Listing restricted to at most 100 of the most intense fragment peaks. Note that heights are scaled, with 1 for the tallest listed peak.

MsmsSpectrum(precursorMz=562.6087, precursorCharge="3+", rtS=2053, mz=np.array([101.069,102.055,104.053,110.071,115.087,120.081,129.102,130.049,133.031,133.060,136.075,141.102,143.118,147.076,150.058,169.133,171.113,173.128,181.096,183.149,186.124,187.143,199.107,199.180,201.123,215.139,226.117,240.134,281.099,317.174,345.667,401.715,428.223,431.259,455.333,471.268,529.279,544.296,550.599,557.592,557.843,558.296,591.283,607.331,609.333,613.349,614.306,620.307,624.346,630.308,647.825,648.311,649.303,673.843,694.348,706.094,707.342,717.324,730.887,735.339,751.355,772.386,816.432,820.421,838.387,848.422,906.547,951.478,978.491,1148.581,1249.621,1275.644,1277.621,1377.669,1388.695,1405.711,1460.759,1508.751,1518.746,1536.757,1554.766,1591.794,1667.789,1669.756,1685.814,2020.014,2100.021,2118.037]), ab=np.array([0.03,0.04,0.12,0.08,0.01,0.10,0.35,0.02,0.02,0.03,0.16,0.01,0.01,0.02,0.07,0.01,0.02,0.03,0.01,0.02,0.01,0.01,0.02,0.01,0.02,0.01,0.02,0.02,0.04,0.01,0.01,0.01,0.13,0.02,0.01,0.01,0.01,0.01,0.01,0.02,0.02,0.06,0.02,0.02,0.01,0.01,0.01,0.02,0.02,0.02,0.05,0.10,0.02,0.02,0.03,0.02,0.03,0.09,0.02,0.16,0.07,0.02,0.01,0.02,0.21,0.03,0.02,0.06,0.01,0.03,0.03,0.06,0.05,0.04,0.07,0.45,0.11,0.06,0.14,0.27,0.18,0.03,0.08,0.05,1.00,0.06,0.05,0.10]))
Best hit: RVGDYGSLSGREKMM 0.99
Calculated mass: 1684.8025 Da; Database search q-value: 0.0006; Protein match: Cathepsin Z (Ctsz, Q9WUU7); Position in protein: 191-205; Taxon: Mus musculus; Neutral mass: 1684.804 Da
What each peak is:
102.055	imm. E
104.053	imm. M
120.081	b(2)-NH3 2+
136.075	imm. Y
150.058	y(1)
173.128	int(SL-CO)
201.123	int(SL)
281.099	y(2)
428.223	b(4)
471.268	int(GREK)
591.283	b(5)
630.308	b(6)-H2O
648.311	b(6)
694.348	y(5)
707.342	a(7)
717.324	b(7)-H2O
735.339	b(7)
751.355	y(6)
838.387	y(7)
848.422	b(8)
951.478	y(8)
1148.581	b(11)
1249.621	a(12)
1277.621	b(12)
1388.695	b(13)-NH3
1405.711	b(13)
1518.746	b(14)-H2O
1536.757	b(14)
1685.814	precursor

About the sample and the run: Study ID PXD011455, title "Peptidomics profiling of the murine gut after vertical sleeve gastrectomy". The biological material was derived from Mus musculus. Conditions of this sample: extract: 80% acetonitrile supernatant, HLB solid phase extraction, reduced and alkylated peptides. There was no protease digestion in this experiment. Instrument: Q Exactive.